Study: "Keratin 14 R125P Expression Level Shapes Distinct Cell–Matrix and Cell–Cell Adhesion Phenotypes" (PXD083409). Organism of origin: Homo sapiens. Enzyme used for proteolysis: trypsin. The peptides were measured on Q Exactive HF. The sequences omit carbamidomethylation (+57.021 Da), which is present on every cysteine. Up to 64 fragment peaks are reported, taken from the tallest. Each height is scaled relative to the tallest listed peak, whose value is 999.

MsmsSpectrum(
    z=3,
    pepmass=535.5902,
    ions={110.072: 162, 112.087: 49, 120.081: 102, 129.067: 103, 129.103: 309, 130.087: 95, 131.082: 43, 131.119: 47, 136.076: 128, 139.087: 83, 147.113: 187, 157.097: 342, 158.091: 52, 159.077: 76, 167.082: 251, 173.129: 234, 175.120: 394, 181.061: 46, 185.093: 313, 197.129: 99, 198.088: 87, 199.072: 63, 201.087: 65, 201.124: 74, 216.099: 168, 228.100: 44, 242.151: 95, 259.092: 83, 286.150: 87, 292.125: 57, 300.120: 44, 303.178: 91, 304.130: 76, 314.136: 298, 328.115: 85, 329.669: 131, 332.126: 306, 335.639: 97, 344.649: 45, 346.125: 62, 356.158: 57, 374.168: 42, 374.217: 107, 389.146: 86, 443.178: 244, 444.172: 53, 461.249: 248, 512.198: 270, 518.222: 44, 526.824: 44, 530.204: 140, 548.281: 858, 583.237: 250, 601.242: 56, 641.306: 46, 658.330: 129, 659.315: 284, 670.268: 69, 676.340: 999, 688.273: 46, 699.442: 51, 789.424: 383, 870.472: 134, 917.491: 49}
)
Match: (+42.01)-AAEESASQIQSSAQR (fairly confident)
Modified residues: acetylation on the N-terminus | Molecular formula: C63H105N21O28 | Monoisotopic mass: 1603.7438 Da | Intensity explained: 69% | Bonds covered: 12 of 14 | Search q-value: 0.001 | Protein's organism: Homo sapiens | Precursor neutral mass: 1603.749 Da | Stretches of unproven order: A1-A2, S5-A6
Annotated peaks: 676.340 -> y6, 548.281 -> y5, 175.120 -> y1, 789.424 -> y7, 157.097 -> a2, 185.093 -> b2, 314.136 -> b3, 659.315 -> y6-NH3, 512.198 -> b5-H2O, 167.082 -> b2-H2O, 583.237 -> b6-H2O, 461.249 -> y4, 443.178 -> b4, 216.099 -> SQ internal, 329.669 -> y6-H2O^2+, 658.330 -> y6-H2O, 374.217 -> y3, 242.151 -> QI internal, 303.178 -> y2, 286.150 -> y2-NH3, 198.088 -> SQ-H2O internal, 328.115 -> EES-H2O internal, 259.092 -> EE internal, 159.077 -> SA internal, 670.268 -> b7-H2O, 201.087 -> AE internal, 346.125 -> EES internal, 601.242 -> b6, 158.091 -> y1-NH3, 917.491 -> y8, 112.087 -> imm. R-NH3, 688.273 -> b7, 131.082 -> SA-CO internal, 374.168 -> SASQ internal